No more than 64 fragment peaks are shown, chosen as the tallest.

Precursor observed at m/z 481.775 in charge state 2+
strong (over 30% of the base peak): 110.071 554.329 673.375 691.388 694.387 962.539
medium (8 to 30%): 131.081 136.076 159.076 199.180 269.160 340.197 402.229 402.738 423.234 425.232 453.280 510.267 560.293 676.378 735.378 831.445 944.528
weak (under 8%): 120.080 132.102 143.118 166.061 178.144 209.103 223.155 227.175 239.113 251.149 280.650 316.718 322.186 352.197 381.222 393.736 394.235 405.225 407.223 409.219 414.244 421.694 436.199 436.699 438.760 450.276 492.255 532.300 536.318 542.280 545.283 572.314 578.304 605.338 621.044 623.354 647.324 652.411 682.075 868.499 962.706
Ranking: {"SAIHTIAHL": "99%"}
Modified residues: none
Share of listed intensity explained: 77%
Backbone bonds with an ion: 7 of 8
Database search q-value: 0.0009
Neutral mass: 961.535 Da
Order not fixed by the main ion series: S1-A2
Labelled peaks:
110.071: immonium H
131.081: a2
132.102: y1
159.076: b2
209.103: internal AH
239.113: internal HT
251.149: y2-H2O
269.160: y2
322.186: y3-H2O
340.197: y3
352.197: internal IHT
381.222: a4
393.736: y7-H2O++
402.738: y7++
407.223: b8-H2O++
409.219: b4
423.234: internal AIHT
453.280: y4
492.255: b5-H2O
510.267: b5
536.318: y5-H2O
554.329: y5
605.338: b6-H2O
623.354: b6
673.375: y6-H2O
676.378: b7-H2O
691.388: y6
694.387: b7
831.445: b8
962.539: prec

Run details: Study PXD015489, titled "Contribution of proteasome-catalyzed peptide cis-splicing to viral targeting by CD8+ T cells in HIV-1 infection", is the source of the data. Sampled organism(s): Homo sapiens. The peptides were measured without protease digestion. Tandem mass spectra were obtained on Orbitrap Fusion Lumos.